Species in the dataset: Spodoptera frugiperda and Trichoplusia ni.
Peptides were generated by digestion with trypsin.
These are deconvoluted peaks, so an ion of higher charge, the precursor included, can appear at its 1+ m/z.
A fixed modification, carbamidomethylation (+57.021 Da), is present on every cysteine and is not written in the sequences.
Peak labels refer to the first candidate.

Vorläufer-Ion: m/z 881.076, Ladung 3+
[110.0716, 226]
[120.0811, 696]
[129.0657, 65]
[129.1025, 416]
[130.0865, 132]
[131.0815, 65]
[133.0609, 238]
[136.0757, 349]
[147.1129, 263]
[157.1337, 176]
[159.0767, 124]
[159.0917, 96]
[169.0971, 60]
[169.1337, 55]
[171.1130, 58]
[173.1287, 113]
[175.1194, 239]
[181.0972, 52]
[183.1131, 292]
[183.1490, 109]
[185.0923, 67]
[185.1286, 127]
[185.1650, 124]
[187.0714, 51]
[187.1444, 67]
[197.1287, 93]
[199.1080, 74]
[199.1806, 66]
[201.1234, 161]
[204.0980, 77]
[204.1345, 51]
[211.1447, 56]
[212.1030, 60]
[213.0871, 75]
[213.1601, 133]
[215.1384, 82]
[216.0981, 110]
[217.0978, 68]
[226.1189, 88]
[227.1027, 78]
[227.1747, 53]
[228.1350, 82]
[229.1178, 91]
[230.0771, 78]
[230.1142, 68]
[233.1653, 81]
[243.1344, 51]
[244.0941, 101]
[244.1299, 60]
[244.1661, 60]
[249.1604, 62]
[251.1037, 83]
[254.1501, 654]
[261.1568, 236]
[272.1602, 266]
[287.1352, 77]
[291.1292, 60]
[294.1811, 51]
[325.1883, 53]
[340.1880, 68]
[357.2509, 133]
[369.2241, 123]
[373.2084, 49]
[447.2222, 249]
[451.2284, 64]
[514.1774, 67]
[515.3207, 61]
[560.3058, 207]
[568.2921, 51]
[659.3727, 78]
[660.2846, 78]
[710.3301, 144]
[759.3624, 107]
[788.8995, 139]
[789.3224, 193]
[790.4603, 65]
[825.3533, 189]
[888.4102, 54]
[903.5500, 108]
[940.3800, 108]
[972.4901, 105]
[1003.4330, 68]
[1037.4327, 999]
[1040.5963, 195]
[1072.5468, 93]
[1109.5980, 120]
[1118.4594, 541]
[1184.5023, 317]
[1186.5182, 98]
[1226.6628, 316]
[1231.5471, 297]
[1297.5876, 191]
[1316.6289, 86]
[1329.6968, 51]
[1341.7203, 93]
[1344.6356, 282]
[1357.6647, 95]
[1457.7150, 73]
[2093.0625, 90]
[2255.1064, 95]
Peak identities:
175.1194 → y1+
710.3301 → y5+
825.3533 → y6+
940.3800 → y7+
1037.4327 → y8+
1184.5023 → y9+
1297.5876 → y10+
660.2846 → b6+
759.3624 → b7+
888.4102 → b8+
1003.4330 → b9+
1118.4594 → b10+
1231.5471 → b11+
1344.6356 → b12+
1457.7150 → b13+
1316.6289 → a12+
120.0811 → F immonium
Best candidate: DRTTGEVEDDLLIFPDDCEFVR, near certain, 99%
Modified residues: only the fixed ones
Calculated monoisotopic mass: 2640.2014 Da
Share of listed intensity explained: 31%
Cleavages seen: 13 of 21
Measured neutral mass: 2640.206 Da
Residues whose order the peaks leave open: D1-E6, C18-V21